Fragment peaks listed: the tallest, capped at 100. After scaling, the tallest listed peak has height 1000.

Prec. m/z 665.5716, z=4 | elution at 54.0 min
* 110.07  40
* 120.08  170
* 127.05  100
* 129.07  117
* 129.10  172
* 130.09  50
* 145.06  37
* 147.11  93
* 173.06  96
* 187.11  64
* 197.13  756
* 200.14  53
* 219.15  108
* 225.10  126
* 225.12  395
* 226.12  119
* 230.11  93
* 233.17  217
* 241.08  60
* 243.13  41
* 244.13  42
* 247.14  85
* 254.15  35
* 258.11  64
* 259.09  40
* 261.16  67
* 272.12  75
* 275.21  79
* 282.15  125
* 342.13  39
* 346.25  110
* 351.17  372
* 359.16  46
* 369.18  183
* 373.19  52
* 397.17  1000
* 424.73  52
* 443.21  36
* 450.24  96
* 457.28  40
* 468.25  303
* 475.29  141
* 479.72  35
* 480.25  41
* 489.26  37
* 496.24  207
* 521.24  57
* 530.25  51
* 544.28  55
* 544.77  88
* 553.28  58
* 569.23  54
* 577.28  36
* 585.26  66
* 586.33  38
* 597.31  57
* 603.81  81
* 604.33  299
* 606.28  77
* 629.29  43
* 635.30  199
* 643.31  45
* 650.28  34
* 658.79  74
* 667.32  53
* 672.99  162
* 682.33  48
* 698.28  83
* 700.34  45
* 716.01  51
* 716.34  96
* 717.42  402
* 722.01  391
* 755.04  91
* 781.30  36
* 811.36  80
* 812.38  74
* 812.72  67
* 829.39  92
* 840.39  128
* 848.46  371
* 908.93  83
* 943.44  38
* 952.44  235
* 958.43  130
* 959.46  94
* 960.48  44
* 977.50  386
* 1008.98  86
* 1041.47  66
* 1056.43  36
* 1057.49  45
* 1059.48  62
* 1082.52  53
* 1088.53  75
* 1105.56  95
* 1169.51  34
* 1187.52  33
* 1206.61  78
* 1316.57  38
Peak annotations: y1 +K (147.11), y2 +K (275.21), y3 +A (346.25), y4 +E (475.29), y5 +E (604.33), y6 +L (717.42), y7 +M (848.46), y7++ (424.73), y8 +E (977.50), y8++ (489.26), y9 +Q (1105.56), y9++ (553.28), y10 +T (1206.61), y10++ (603.81), y14++ (840.39), y15++ +H (908.93), y15+++ (606.28), y16++ +S (952.44), y16+++ (635.30), y17++ +I (1008.98), y17+++ (672.99), y18++ +F (1082.52), y18+++ (722.01), y19+++ +V (755.04), b2 +[-17.0265]-QI (225.12), b3 +G (282.15), b4 +D (397.17), b5 +V (496.24), b6 +F (643.31), y1-H2O (129.10), y1-NH3 (130.09), y4-H2O (457.28), y8-NH3 (960.48), y8-H2O++ (480.25), y9-NH3 (1088.53), y9-H2O++ (544.28), y9-NH3++ (544.77), y16-H2O++ (943.44), a2 (197.13), a3 (254.15), a4 (369.18), a5 (468.25), GD-CO internal (145.06), GD internal (173.06), AK internal (200.14), VF-CO internal (219.15), SH internal (225.10), TQ internal (230.11), FI-CO internal (233.17), EE-H2O internal (241.08), LE internal (243.13), VF internal (247.14), QE internal (258.11), EE internal (259.09), FI internal (261.16), GDV internal (272.12), ETQ internal (359.16), LEEA internal (443.21), imm(H) (110.07), imm(F) (120.08)
First choice: [-17.0265]-QIGDVFISHSQEETQEMLEEAKK - 99%
PTMs: cyclisation to pyroglutamate on the N-terminus
Molecular formula: C114H179N29O42S
Calculated monoisotopic mass: 2658.2483 Da
Mass error: +3.4 ppm
Intensity explained: 76%
Source protein: Prefoldin subunit 4 (PFDN4, Q9NQP4)
Position in protein: 70-92
Protein's organism: Homo sapiens
Residues whose order the peaks leave open: Q1-I2, S10-E13

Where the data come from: The sample was taken from Homo sapiens. The peptide ions were fragmented by HCD.